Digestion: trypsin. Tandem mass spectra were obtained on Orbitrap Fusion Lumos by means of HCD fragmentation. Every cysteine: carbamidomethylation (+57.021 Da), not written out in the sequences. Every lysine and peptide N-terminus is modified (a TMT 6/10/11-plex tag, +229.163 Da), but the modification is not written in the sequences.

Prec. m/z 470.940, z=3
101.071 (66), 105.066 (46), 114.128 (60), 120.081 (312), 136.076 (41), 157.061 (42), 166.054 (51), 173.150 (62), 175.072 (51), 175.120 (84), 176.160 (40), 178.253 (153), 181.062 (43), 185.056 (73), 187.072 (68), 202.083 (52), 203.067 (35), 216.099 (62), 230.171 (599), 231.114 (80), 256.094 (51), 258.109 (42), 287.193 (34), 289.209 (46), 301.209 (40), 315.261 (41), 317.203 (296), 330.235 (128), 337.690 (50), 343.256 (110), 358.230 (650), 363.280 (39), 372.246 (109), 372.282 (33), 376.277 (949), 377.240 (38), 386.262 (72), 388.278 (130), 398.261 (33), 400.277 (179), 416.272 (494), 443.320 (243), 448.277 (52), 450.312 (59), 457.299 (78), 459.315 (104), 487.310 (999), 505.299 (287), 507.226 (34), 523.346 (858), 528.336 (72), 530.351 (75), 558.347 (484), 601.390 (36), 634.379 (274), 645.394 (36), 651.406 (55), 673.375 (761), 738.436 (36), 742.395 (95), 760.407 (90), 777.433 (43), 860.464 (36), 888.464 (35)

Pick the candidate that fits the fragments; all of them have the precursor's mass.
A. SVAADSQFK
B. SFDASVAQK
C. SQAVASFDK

Option A, SVAADSQFK.

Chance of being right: 99%
Peaks accounted for: 487.31 b3 | 376.28 y1 | 523.35 y2 | 673.38 b5 | 230.17 cleaved tag | 416.27 b2 | 558.35 b4 | 120.08 imm F | 317.20 b1 | 634.38 y3-NH3 | 388.28 a2 | 459.32 a3 | 742.40 b6-H2O | 760.41 b6 | 530.35 a4 | 185.06 internal DS-H2O | 187.07 internal AD | 101.07 imm Q | 216.10 internal SQ | 651.41 y3 | 175.07 internal DS-CO | 289.21 a1 | 258.11 internal AAD | 738.44 y4 | 888.46 b7 | 203.07 internal DS | 398.26 b2-H2O